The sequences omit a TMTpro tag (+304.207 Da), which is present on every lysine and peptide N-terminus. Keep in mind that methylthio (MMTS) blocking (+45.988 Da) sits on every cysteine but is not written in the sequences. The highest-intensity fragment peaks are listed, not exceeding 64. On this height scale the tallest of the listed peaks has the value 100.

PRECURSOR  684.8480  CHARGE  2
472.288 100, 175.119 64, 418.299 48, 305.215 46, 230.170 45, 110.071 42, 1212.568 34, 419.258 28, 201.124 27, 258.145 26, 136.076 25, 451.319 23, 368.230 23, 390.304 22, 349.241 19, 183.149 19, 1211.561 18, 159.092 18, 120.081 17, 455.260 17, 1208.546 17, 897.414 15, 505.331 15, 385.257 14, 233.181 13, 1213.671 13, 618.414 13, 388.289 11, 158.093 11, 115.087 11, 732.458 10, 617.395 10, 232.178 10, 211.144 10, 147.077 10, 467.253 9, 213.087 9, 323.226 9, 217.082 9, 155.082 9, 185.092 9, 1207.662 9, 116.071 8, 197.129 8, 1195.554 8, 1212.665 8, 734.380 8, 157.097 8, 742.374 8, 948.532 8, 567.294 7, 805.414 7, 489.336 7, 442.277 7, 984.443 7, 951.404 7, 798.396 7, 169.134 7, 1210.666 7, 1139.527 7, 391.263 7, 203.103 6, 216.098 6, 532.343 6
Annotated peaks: 175.119 is y1 | 385.257 is y3 | 472.288 is y4 | 951.404 is y8 | 418.299 is b1 | 567.294 is b2 | 897.414 is b5 | 984.443 is b6 | 158.093 is y1-NH3 | 368.230 is y3-NH3 | 455.260 is y4-NH3 | 390.304 is a1 | 305.215 is tag ion
Hits:
1) LCNTDSPLR, probability 98%
PTMs: only the fixed ones | Formula: C50[13C]7H98N14[15N]2O18S2 | Precursor error: -3.5 ppm | Share of listed intensity explained: 36% | Neutral mass: 1367.681 Da | Peptide ends: one end was not made by the enzyme

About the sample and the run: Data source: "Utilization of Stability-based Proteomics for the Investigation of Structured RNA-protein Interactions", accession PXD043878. Sample: Homo sapiens. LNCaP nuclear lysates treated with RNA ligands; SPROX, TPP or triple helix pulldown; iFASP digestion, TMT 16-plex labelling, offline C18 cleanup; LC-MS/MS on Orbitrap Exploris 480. Recorded for this sample: strain: LNCaP; material: nuclear lysate. Proteolytic enzyme: trypsin. Spectra were recorded on Orbitrap Exploris 480 using HCD fragmentation.